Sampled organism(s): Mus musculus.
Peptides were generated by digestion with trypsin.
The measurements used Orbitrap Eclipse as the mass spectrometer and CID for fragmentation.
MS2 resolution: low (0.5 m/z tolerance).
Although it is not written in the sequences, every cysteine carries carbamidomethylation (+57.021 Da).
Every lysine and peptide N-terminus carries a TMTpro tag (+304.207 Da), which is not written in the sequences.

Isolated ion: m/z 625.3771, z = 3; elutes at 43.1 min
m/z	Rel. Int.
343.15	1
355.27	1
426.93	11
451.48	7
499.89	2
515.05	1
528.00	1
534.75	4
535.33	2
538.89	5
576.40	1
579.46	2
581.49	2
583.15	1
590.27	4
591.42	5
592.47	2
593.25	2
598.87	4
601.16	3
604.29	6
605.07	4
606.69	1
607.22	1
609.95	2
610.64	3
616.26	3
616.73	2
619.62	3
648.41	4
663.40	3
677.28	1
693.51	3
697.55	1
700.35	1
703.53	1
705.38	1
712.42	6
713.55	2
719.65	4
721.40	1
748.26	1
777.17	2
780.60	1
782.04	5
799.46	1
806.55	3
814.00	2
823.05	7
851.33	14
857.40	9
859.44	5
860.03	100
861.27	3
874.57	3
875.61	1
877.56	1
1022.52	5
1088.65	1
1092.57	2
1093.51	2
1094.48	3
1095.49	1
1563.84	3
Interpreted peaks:
b2 2+: 426.93
y1: 451.48
b7 2+: 712.42
b5 2+: 591.42
y6: 1022.52
b6 2+: 648.41
b4 2+: 534.75
y4: 806.55
y3: 693.51
precursor-H2O 3+: 619.62
Rank 1: KDSELNQK
Certainty: likely, 80%
Not ruled out: none of these (long shot, 20%)